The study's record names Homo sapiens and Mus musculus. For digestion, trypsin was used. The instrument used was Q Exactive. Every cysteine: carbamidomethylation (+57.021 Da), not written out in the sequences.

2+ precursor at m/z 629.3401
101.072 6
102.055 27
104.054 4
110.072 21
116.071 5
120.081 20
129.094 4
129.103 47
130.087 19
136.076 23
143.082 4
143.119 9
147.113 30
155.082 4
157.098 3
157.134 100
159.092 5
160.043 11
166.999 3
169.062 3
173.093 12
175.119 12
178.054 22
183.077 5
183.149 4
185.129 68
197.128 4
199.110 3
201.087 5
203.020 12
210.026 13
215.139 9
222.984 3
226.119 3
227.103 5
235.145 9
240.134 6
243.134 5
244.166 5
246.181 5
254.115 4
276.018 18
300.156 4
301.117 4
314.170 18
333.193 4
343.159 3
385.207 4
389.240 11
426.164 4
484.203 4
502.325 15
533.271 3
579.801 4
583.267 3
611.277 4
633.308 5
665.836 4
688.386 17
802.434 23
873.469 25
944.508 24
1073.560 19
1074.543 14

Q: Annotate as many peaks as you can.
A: y1 147.11 | y2 246.18 | y3 389.24 | y4 502.33 | y6 688.39 | y7 802.43 | y8 873.47 | y9 944.51 | y10 1073.56 | b2 185.13 | b3 314.17 | b4 385.21 | y1-H2O 129.10 | y1-NH3 130.09 | a2 157.13 | int. AA 143.08 | int. EA-CO 173.09 | int. EA-H2O 183.08 | int. EA 201.09 | int. LE-CO 215.14 | int. LE 243.13 | int. GEL 300.16 | int. NGE 301.12 | imm E 102.06

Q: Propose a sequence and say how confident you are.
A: {"ALEAANGELE[Methyl]VK": 0.90}

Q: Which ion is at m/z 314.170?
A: The signal at m/z 314.170 is annotated b3: the first 3 residues (ALE), charge 1+.

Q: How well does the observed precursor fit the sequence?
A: Referenced to the computed m/z of 629.3379, the error is +3.5 ppm.

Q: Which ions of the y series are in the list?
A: y1, y2, y3, y4, y6, y7, y8, y9 and y10.

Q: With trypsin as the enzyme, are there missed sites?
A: None were missed.